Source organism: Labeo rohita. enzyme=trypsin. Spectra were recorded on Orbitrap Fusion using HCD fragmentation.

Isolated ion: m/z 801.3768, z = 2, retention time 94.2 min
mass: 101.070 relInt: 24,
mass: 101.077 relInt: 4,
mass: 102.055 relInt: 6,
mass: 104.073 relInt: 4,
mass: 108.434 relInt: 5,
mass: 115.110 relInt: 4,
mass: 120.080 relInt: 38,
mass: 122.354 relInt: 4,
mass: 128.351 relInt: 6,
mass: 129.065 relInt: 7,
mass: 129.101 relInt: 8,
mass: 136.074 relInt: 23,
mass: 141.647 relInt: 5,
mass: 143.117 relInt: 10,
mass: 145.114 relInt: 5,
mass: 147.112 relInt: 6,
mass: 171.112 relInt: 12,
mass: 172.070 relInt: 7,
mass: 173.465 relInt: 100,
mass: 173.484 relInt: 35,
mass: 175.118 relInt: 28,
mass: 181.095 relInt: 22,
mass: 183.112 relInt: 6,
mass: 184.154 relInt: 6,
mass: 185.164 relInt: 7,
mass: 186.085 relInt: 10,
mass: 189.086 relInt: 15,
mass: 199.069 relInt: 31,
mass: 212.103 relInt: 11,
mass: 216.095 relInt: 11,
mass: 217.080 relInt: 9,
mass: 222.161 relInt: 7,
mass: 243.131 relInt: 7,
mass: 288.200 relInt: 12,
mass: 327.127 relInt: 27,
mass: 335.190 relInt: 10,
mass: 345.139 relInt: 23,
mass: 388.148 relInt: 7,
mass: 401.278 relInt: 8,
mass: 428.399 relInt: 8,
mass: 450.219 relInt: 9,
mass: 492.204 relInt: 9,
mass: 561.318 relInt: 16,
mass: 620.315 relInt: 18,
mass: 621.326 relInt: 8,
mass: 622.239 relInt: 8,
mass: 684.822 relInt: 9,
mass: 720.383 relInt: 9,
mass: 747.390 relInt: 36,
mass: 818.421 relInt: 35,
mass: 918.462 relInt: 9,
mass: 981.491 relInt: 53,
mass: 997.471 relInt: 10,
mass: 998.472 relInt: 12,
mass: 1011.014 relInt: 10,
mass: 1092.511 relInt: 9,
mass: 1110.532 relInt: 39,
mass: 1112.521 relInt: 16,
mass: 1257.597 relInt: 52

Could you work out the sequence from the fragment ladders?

At charge 2+, a precursor m/z of 801.3768 gives a neutral mass of 1600.739 Da.

y series | from C-terminus | start H2O + H+ (19.018):
y1 175.118: +156.100 = R
y2 288.200: +113.082 = L/I
y4 561.318: +273.118 = a gap, perhaps C(+57.02) + L/I, or S + W
y5 747.390: +186.072 = W
y6 818.421: +71.031 = A
y7 981.491: +163.070 = Y
y8 1110.532: +129.041 = E
y9 1257.597: +147.065 = F
Spacing between the final y ion and MH+: 344.15 = an open gap

Reading from the N-terminal end, the b series starts at a proton (1.007):
b2 217.080: +216.073 = a gap, perhaps D + T, or E + S
b3 345.139: +128.059 = Q
b4 492.204: +147.065 = F

Sequence with mass gaps: [216.073 Da]QFEYAW[273.118 Da]LR. I and L are not distinguished.

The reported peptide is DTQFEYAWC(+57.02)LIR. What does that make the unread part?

Gap 216.073 -> DT (216.075)
Gap 273.118 -> C(+57.02)L (273.115)
Total: 1600.734 Da calculated, 1600.739 Da from the precursor.

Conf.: 99%
Marked peaks: {"981.491": "y7", "1257.597": "y9", "1110.532": "y8", "120.080": "imm. F", "747.390": "y5", "818.421": "y6", "199.069": "b2-H2O", "175.118": "y1", "327.127": "b3-H2O", "101.070": "imm. Q", "345.139": "b3", "136.074": "imm. Y", "561.318": "y4", "189.086": "a2", "288.200": "y2", "217.080": "b2", "684.822": "y10-NH3^2+", "492.204": "b4", "1092.511": "y8-H2O", "102.055": "imm. E"}